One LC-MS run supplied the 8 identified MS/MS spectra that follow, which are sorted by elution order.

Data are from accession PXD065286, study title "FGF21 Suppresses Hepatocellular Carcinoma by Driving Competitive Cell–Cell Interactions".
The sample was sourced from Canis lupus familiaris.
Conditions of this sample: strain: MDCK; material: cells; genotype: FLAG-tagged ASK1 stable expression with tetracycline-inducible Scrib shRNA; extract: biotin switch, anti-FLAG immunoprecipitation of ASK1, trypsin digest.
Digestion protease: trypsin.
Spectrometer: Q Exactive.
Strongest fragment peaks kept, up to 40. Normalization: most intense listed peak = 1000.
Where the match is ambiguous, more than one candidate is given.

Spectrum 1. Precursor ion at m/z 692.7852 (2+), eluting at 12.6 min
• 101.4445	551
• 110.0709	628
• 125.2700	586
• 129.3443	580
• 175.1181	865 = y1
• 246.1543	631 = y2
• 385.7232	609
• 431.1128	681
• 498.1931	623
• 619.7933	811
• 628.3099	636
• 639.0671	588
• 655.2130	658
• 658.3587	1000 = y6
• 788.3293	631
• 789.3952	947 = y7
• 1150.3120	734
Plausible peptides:
#1 EGDM[+15.9949]M[+15.9949]MGQQVAR (prob. 0.85)

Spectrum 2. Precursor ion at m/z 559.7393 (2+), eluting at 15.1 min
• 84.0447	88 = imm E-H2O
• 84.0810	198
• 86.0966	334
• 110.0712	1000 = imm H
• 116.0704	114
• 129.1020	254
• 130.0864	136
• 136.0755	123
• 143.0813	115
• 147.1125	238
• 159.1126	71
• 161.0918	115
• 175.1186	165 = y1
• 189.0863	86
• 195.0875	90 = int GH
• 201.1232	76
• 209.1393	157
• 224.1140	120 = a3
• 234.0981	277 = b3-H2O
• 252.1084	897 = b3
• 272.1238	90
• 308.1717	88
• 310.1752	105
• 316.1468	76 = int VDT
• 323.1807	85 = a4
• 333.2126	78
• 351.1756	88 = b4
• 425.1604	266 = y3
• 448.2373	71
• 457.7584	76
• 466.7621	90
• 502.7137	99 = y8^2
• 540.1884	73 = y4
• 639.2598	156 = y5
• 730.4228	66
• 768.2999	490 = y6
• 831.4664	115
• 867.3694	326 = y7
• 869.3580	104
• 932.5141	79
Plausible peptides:
#1 GGHVEVDTC[+45.9877]R (prob. 0.90)

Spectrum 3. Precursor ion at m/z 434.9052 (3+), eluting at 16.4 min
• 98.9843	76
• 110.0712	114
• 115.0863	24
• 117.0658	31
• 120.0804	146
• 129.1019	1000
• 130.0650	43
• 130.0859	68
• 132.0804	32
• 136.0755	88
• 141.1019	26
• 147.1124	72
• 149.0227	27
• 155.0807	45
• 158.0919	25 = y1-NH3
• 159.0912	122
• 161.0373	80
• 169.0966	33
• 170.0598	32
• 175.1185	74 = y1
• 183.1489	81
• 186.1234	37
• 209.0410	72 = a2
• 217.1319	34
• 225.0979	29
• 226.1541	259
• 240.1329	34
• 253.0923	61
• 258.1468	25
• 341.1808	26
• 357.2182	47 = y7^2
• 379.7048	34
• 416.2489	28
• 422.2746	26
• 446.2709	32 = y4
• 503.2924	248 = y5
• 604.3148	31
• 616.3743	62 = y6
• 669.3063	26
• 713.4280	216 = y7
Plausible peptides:
#1 SC[+45.9877]KPKPIGSLAR (prob. 0.90)

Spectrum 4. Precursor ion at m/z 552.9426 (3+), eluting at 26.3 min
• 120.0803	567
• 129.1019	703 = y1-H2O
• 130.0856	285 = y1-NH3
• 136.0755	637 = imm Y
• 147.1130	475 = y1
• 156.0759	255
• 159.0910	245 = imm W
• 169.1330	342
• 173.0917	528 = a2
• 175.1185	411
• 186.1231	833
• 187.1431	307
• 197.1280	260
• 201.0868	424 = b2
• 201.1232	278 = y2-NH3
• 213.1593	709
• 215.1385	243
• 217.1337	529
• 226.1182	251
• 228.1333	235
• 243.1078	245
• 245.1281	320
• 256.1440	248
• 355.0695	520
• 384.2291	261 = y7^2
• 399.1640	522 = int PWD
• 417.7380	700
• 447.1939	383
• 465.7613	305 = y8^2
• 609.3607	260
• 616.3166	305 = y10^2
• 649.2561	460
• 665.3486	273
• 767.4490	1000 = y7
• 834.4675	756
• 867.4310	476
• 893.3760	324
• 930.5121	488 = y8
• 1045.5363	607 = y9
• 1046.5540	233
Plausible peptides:
#1 AEQPWDYPARPQAK (prob. 0.90)

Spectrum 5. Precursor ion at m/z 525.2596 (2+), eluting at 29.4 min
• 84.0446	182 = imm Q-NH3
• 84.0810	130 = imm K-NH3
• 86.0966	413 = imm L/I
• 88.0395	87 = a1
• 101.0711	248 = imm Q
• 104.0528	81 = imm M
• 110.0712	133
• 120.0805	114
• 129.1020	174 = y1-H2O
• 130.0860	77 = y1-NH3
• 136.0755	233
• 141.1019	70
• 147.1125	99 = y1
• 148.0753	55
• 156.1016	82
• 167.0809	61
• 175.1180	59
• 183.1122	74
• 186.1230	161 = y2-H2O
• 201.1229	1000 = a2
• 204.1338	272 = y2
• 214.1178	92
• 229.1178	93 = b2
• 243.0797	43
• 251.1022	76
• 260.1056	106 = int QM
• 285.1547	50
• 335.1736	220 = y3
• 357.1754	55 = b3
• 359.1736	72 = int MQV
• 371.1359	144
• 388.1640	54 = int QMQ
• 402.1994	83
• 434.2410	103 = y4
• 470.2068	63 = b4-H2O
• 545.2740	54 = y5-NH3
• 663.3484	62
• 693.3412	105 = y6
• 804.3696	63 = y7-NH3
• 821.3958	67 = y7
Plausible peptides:
#1 DIQMQVMGK (prob. 0.99)

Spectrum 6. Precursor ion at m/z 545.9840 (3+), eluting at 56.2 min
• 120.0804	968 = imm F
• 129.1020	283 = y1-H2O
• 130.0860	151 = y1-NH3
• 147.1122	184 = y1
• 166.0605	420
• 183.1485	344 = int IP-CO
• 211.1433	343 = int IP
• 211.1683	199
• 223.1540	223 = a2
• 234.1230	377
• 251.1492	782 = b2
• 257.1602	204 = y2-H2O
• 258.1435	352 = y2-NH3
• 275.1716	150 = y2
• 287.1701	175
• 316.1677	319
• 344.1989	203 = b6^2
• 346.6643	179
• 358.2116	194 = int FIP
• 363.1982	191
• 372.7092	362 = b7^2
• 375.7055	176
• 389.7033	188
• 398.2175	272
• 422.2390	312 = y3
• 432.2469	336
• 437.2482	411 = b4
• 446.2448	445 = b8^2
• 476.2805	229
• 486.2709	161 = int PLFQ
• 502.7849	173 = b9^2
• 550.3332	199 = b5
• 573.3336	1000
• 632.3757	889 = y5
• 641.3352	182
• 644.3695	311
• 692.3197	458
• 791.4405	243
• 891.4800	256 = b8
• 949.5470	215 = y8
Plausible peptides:
#1 IHSVLHGFIPLFQK (prob. 0.99)

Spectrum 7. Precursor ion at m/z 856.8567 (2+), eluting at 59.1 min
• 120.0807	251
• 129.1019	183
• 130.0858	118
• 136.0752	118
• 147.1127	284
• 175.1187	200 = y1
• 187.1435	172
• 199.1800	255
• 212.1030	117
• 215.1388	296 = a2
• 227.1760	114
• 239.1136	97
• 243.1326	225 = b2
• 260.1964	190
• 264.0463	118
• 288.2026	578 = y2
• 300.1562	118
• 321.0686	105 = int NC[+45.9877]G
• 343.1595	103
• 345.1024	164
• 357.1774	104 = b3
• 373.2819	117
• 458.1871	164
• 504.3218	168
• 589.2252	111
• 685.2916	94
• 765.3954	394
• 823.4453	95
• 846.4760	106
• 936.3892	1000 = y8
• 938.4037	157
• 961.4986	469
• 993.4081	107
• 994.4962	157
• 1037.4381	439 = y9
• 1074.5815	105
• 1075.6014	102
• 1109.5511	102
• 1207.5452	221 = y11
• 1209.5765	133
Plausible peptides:
#1 LENC[+45.9877]GLTPASC[+45.9877]EDLR (prob. 0.90)

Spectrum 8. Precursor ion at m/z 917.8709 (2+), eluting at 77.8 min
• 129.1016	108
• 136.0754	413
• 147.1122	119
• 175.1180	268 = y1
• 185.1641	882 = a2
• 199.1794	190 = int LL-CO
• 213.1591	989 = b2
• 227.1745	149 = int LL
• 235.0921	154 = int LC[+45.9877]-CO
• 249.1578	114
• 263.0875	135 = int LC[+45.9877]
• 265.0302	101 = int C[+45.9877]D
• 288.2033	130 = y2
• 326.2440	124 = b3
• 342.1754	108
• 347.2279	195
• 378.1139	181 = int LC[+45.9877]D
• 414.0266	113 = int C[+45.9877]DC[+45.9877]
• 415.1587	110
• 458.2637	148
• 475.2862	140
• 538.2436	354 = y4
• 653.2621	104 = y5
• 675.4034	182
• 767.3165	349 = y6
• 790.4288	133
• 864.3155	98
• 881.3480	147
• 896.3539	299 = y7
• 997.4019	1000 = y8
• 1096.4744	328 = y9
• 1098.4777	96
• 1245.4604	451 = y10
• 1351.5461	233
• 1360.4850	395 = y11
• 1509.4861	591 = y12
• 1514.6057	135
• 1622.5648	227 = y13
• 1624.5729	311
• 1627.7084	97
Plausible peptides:
#1 VLLC[+45.9877]DC[+45.9877]VTENDC[+45.9877]TLR (prob. 0.90)